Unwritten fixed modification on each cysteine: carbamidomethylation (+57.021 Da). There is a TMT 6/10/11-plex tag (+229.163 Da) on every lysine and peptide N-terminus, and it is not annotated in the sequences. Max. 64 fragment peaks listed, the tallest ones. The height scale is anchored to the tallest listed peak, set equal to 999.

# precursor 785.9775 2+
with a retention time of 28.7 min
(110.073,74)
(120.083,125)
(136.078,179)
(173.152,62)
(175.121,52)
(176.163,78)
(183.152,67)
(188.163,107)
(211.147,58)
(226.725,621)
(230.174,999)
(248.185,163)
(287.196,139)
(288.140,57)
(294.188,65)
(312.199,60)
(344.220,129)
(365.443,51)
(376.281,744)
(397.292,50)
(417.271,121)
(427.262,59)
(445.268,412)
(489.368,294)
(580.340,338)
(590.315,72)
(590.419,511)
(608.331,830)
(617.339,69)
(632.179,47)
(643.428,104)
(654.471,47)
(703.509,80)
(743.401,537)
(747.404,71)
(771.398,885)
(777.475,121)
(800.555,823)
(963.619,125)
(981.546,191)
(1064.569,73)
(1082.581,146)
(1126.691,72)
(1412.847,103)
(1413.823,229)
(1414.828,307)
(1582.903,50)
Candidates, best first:
* GGTYYPITIK, 0.99
Modified residues: only the fixed ones | Formula: C69[13C]8H121N13[15N]2O19 | Calculated mass: 1569.9172 Da | Precursor mass error: +14.8 ppm | Matched intensity: 77% | Bond coverage: 9 of 9 | Residues the ladder does not order: none
Identified fragments:
230.17 → cleaved tag
771.40 → b(5)
608.33 → b(4)
800.56 → y(5)
376.28 → y(1)
743.40 → a(5)
590.42 → y(3)
445.27 → b(3)
580.34 → a(4)
489.37 → y(2)
981.55 → b(7)
136.08 → imm Y
1082.58 → b(8)
287.20 → b(1)
344.22 → b(2)
963.62 → y(6)
777.48 → parent-NH3++
417.27 → a(3)
703.51 → y(4)
1064.57 → b(8)-H2O
590.32 → b(4)-H2O
1126.69 → y(7)
183.15 → internal-PI-CO
294.19 → internal-PIT-H2O
312.20 → internal-PIT
427.26 → b(3)-H2O
211.15 → internal-PI

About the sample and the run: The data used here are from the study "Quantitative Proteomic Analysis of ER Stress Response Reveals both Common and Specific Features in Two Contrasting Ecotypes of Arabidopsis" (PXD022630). In terms of species, the sample is from Arabidopsis thaliana. The sample: material: whole seedlings. Digestion protease: trypsin. Fragment spectra were generated by HCD and measured on Q Exactive.